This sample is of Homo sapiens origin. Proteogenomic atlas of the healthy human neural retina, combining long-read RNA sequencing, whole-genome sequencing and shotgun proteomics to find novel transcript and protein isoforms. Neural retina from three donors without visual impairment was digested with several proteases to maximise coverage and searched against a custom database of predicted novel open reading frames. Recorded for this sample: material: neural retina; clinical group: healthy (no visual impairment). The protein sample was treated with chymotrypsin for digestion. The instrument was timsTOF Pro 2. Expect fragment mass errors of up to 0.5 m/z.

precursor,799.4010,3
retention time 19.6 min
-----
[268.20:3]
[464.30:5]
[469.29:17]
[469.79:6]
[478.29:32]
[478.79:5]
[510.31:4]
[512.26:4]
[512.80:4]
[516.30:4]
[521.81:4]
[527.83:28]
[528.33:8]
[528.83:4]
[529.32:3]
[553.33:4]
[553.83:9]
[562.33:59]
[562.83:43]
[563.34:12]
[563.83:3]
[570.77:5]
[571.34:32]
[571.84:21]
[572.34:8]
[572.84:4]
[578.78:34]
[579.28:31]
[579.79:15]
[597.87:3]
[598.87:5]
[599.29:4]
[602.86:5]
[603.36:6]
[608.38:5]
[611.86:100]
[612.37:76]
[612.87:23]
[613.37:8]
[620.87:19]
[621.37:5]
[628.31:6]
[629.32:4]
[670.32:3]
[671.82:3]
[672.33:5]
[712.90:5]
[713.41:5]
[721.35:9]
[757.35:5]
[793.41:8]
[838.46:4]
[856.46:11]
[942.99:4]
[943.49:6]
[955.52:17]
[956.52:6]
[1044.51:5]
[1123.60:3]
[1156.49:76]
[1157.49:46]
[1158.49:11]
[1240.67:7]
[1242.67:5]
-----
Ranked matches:
1. GTTGKAPVGSVVSVPSQSSASSDKY (confident)
Modified residues: none
Molecular formula: C101H166N28O39
Theoretical neutral mass: 2395.1867 Da
Mass error: -2.3 ppm
Matched intensity: 58%
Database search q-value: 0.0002
From protein: Arf-GAP domain and FG repeat-containing protein 1 (AGFG1, P52594)
Location: 350-374
Taxon: Homo sapiens
Residues the ladder does not order: G1-A6, P7-S10, P15-S18, S22-Y25
Labelled peaks: 469.29 -> b11-H2O++, 478.29 -> b11++, 512.26 -> y4, 516.30 -> b6, 527.83 -> b12++, 562.33 -> b13-H2O++, 571.34 -> b13++, 578.78 -> y11++, 599.29 -> y5, 611.86 -> b14-H2O++, 620.87 -> b14++, 628.31 -> y12++, 670.32 -> y6, 671.82 -> y13++, 721.35 -> y14++, 757.35 -> y7, 838.46 -> b10-H2O, 856.46 -> b10, 942.99 -> b21++, 955.52 -> b11, 956.52 -> b11 M+1, 1123.60 -> b13-H2O, 1156.49 -> y11, 1157.49 -> y11 M+1, 1240.67 -> b14